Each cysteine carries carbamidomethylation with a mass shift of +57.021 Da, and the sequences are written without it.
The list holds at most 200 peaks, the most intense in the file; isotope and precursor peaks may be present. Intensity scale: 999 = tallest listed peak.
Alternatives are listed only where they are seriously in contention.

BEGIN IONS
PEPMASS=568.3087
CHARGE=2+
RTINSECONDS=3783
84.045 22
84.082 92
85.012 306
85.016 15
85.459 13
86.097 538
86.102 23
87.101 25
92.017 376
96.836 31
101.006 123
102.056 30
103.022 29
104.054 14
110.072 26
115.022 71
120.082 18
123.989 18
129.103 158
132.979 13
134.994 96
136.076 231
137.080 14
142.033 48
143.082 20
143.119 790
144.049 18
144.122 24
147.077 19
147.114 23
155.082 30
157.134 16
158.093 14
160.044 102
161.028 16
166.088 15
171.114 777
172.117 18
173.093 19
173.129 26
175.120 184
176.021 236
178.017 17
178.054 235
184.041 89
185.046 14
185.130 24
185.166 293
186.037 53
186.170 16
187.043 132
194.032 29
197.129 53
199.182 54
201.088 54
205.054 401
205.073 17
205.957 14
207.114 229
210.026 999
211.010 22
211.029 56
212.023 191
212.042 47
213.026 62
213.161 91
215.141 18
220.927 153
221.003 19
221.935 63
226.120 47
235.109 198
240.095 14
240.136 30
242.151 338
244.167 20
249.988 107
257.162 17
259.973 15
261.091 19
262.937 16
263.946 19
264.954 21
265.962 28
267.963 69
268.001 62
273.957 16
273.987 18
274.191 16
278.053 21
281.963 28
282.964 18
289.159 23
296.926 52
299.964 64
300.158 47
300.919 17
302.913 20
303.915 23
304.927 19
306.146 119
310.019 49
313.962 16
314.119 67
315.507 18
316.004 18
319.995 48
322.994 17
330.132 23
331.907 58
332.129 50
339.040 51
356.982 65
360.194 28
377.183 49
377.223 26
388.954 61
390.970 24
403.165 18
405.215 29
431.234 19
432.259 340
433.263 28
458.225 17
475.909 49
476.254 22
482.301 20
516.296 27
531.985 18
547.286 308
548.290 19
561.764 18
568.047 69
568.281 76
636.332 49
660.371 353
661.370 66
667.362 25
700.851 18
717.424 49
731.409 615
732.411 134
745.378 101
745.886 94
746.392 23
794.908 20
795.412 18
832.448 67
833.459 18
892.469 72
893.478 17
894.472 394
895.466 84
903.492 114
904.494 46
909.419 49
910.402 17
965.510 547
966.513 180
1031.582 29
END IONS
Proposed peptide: AVAYAIDGTVR
Posterior probability: 99%
Modifications: none
Molecular formula: C50H82N14O16
Monoisotopic mass: 1134.6033 Da
Error: -0.4 ppm
Intensity explained: 46%
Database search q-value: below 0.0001
Precursor neutral mass: 1134.603 Da
Order not fixed by the main ion series: A1-V2, G8-T9
Fragment annotation: 86.097 imm. L/I, 87.101 imm. L/I iso1, 136.076 imm. Y, 137.080 imm. Y iso1, 143.119 a2, 144.122 a2 iso1, 157.134 int(AI-CO), 158.093 y1-NH3, 171.114 b2, 172.117 b2 iso1, 175.120 y1, 185.130 int(AI), 207.114 int(AY-CO), 235.109 int(AY), 242.151 b3, 257.162 y2-NH3, 274.191 y2, 300.158 int(AID), 306.146 int(AYA), 405.215 b4, 432.259 y4, 433.263 y4 iso1, 476.254 b5, 547.286 y5, 548.290 y5 iso1, 660.371 y6, 661.370 y6 iso1, 731.409 y7, 732.411 y7 iso1, 894.472 y8, 965.510 y9, 966.513 y9 iso1

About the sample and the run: Enzyme: trypsin. MS used: Q Exactive.